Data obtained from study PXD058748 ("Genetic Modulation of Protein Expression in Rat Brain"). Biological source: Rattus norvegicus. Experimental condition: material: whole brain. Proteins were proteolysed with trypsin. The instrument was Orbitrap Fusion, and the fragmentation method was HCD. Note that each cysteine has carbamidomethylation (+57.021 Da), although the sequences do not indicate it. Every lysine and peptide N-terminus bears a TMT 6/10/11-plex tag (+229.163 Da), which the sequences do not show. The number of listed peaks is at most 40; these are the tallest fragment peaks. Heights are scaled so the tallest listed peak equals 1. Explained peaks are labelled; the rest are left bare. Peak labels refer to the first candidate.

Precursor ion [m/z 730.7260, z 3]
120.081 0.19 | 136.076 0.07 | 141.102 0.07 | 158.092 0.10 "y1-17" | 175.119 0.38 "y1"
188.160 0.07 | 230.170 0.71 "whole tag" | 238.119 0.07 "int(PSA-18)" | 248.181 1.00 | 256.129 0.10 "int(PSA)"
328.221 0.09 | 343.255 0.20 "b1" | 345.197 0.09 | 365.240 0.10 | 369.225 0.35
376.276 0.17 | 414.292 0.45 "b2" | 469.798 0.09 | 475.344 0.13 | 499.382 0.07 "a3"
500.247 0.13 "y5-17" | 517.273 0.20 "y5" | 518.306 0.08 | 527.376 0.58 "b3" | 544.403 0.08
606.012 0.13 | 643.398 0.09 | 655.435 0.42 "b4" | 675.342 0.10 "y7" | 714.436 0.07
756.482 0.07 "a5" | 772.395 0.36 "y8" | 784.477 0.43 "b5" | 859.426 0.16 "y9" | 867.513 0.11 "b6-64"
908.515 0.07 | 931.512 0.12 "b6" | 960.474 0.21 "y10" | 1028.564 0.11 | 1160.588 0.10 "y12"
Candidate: LAIQEM[Oxidation]VSLTSPSAPASSR (0.99)
Modifications: oxidation on M6
Formula: C90[13C]4H161N24[15N]O32S
Calculated mass: 2189.1565 Da
Backbone bonds with an ion: 13 of 18
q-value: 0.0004